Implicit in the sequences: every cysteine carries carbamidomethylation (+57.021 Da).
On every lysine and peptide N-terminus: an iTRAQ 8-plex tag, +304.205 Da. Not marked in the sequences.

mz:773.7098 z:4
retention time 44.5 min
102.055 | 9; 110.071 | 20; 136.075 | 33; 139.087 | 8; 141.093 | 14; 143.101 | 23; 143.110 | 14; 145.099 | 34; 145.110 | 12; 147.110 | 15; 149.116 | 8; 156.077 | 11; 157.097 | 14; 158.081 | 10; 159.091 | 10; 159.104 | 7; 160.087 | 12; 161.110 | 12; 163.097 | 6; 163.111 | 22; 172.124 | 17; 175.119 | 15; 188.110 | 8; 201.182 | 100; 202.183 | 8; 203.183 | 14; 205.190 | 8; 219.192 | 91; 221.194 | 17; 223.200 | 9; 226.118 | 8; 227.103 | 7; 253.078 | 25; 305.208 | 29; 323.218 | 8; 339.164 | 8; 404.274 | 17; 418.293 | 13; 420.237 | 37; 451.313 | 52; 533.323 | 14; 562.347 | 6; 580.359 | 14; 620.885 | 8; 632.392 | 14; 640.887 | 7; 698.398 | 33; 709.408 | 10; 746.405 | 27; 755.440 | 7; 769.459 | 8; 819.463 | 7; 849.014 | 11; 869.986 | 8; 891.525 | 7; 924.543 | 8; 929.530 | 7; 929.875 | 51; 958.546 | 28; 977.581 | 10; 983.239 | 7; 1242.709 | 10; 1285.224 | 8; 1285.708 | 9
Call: DIVSKEDIETIVKEEK (99%)
Chemical formula: C109[13C]28H235N31[15N]4O43; Explained intensity: 22%; Bond coverage: 11 of 15; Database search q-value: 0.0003; Protein match: Uncharacterized protein (C7M84_015401, A0A3R7LYE9); Protein positions: 28-43; Organism: Penaeus vannamei
Interpreted peaks:
| m/z | ion |
|---|---|
| 451.313 | y1 |
| 580.359 | y2 |
| 709.408 | y3 |
| 620.885 | y5 2+ |
| 849.014 | y9 2+ |
| 891.525 | y15 3+ |
| 420.237 | b1 |
| 533.323 | b2 |
| 632.392 | b3 |
| 640.887 | b6 2+ |
| 698.398 | b7 2+ |
| 819.463 | b9 2+ |
| 869.986 | b10 2+ |
| 562.347 | y2-H2O |
| 769.459 | prec-NH3 4+ |
| 102.055 | immonium E |

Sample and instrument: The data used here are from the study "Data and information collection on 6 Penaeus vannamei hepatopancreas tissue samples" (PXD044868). The sample derives from Penaeus vannamei. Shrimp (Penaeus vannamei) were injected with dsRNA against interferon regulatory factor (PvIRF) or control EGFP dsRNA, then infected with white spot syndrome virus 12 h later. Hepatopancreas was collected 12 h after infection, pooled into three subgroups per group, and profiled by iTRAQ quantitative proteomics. Conditions of this sample: material: hepatopancreas; treatment: white spot syndrome virus infection; time: 12 h post infection. The protein sample was treated with trypsin for digestion. Run on Q Exactive HF.